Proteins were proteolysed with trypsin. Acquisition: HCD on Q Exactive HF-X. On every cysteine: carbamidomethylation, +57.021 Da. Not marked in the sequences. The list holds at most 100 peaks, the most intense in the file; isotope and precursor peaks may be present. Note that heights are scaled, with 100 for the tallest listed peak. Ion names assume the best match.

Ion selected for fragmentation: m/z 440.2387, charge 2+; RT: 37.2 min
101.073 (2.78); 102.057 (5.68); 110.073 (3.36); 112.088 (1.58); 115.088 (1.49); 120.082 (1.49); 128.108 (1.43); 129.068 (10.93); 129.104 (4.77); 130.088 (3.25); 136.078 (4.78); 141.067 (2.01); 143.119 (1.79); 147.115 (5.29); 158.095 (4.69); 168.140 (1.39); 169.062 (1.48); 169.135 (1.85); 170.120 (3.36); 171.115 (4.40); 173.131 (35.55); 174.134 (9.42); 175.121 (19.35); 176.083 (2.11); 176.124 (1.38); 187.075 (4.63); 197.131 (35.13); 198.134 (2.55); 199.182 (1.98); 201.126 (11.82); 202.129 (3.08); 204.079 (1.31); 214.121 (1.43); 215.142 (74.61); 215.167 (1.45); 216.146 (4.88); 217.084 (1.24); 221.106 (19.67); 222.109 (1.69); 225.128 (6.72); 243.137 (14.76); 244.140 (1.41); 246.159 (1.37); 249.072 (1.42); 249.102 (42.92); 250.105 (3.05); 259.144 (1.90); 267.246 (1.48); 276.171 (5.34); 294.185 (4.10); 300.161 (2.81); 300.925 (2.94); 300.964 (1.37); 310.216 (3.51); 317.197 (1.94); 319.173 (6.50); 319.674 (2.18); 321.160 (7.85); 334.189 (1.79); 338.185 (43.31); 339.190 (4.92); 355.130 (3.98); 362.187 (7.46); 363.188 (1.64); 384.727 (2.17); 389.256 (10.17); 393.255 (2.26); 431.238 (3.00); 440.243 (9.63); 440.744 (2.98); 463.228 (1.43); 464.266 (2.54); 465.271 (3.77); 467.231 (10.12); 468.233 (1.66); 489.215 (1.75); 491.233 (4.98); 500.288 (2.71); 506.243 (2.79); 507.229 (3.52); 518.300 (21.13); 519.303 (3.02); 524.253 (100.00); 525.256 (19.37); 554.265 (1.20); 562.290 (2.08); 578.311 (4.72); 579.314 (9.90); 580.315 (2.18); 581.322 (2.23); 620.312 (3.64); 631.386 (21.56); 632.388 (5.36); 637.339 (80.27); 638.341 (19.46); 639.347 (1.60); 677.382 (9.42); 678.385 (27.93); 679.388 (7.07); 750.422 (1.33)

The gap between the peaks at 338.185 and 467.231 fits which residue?
That is a gap of 129.046, so it matches glutamate (E) (residue mass 129.043).

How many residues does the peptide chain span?
Its length is 7 residues.

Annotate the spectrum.
175.121 -> y1 +R; 338.185 -> y2 +Y; 467.231 -> y3 +E; 524.253 -> y4 +G; 637.339 -> y5 +L; 319.173 -> y5^2; 750.422 -> y6 +I; 243.137 -> b2 +EI; 158.095 -> y1-NH3; 321.160 -> y2-NH3; 506.243 -> y4-H2O; 507.229 -> y4-NH3; 620.312 -> y5-NH3; 225.128 -> b2-H2O; 102.057 -> a1; 215.142 -> a2; 143.119 -> LG-CO internal; 169.062 -> GE-H2O internal; 171.115 -> LG internal; 187.075 -> GE internal; 300.161 -> LGE internal; 463.228 -> LGEY internal; 112.088 -> imm R-NH3; 136.078 -> imm Y; 176.124 -> y1 iso1; 216.146 -> a2 iso1; 244.140 -> b2 iso1; 319.674 -> y5^2 iso1; 339.190 -> y2 iso1; 468.233 -> y3 iso1; 525.256 -> y4 iso1; 638.341 -> y5 iso1; 639.347 -> y5 iso2

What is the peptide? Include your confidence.
  EILGEYR	firm, 99%

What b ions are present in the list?
b2.

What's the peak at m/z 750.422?
The annotation at m/z 750.422 is y6, which stands for the last 6 residues (ILGEYR), charge 1+.

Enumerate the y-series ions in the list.
y1, y2, y3, y4, y5 and y6.